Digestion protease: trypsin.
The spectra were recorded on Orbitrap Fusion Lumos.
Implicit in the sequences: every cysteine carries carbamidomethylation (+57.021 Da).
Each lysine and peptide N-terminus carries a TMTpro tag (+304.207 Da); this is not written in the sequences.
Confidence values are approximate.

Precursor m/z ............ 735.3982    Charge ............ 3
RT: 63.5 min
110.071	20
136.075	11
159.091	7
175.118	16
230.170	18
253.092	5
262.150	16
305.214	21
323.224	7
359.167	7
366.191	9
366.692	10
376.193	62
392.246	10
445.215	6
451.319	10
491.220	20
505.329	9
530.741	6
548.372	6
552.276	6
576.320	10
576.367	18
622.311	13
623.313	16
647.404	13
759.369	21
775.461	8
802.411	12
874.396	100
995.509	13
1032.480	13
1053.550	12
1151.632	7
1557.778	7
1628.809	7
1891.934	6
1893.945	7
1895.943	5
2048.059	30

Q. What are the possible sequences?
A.
  SLAAAGYDVEKN(+0.98)NSR 98%

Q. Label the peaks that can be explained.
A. y3 376.193; intact tag 305.214; y4 491.220; b3 576.367; y2 262.150; y1 175.118; b4 647.404; b8 1053.550; Y immonium 136.075; b1 392.246; y7(2+) 576.320; b2 505.329; b6 775.461; y7 1151.632; y12 1628.809; y11 1557.778; y3-NH3 359.167; a3 548.372

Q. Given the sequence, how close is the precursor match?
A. We calculate m/z 735.3983, so the error is -0.1 ppm.

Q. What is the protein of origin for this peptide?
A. Histone H1.1 (H1-1, P43275), residues 67 to 81.